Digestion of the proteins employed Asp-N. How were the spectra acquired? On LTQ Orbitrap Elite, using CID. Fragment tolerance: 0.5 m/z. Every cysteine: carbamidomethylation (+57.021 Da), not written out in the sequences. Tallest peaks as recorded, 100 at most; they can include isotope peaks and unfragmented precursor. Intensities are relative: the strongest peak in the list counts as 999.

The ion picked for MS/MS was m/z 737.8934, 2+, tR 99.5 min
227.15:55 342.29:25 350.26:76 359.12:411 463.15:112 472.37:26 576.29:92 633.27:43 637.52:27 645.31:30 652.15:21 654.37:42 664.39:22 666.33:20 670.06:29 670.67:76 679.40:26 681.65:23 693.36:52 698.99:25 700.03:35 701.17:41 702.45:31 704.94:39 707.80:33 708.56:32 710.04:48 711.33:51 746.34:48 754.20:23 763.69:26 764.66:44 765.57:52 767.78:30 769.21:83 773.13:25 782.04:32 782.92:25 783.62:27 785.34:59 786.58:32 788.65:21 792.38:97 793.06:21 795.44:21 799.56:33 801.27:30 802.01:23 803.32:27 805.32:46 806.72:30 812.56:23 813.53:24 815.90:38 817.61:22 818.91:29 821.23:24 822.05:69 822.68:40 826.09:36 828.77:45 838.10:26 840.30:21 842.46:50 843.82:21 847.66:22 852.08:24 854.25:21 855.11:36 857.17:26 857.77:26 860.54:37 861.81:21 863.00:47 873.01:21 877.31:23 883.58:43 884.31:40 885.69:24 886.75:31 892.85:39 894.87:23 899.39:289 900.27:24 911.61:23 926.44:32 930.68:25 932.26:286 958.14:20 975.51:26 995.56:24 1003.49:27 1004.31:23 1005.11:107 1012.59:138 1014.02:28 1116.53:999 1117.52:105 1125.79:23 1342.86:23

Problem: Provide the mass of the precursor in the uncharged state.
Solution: In daltons, 1473.772, from (m/z − 1.00728) × 2.

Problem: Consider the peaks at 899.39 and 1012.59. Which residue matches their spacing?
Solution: Taking the difference yields 113.20, in agreement with leucine or isoleucine (L/I), residue mass 113.08.

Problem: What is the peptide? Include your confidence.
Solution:
  DAYIIGLKELPEN (very high)

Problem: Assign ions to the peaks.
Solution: 359.12 (y3); 463.15 (b4); 576.29 (b5); 633.27 (b6); 711.33 (y6-H2O); 746.34 (b7); 842.46 (y7); 899.39 (y8); 900.27 (y8 13C); 1003.49 (b9); 1012.59 (y9); 1116.53 (b10); 1117.52 (b10 13C)

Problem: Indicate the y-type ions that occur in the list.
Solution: y3, y7, y8 and y9.

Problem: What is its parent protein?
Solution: Saccharopine dehydrogenase [NAD(+), L-lysine-forming] (lys3, Q09694), residues 70 to 82.